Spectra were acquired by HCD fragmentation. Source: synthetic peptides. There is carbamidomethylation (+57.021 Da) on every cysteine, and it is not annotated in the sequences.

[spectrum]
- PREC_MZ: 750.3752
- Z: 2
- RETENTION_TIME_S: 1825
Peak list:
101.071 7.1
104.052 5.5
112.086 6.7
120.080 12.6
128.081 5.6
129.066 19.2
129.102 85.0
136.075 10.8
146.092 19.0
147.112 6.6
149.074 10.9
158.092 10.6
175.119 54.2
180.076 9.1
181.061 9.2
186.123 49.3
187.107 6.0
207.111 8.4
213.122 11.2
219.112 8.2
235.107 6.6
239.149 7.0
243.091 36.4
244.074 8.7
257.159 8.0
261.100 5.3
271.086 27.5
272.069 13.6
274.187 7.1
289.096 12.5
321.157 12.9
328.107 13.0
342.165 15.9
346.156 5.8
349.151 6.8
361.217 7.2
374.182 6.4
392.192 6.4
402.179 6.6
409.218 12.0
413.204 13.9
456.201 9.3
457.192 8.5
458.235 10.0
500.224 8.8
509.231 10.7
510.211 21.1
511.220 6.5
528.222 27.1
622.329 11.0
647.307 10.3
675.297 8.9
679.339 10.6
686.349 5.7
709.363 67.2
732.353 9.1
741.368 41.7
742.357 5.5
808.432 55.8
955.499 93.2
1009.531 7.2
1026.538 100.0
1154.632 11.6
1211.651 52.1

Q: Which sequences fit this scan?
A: QCGKAFVSFNSVR - firm

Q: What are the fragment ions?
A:
101.071 a1
112.086 imm R-NH3
120.080 imm F
158.092 y1-NH3
175.119 y1
186.123 int. GK
187.107 int. VS
207.111 int. SF-CO
219.112 int. AF
235.107 int. SF
257.159 y2-NH3
261.100 a2
271.086 b2-H2O
272.069 b2-NH3
274.187 y2
289.096 b2
328.107 b3-H2O
346.156 int. CGK
349.151 int. SFN
361.217 y3
456.201 b4-H2O
458.235 y4-NH3
528.222 b5-NH3
622.329 y5
675.297 b6-NH3
686.349 y12++
709.363 y6
741.368 p-H2O++
808.432 y7
955.499 y8
1026.538 y9
1154.632 y10
1211.651 y11

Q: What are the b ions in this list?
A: b2.

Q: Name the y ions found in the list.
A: y1, y2, y3, y5, y6, y7, y8, y9, y10, y11 and y12.

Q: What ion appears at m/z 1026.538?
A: The ion observed at m/z 1026.538 is y9. It represents the last 9 residues (AFVSFNSVR), charge 1+.

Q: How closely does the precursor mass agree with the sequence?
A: The m/z calculates to 750.3748, so the error is +0.5 ppm.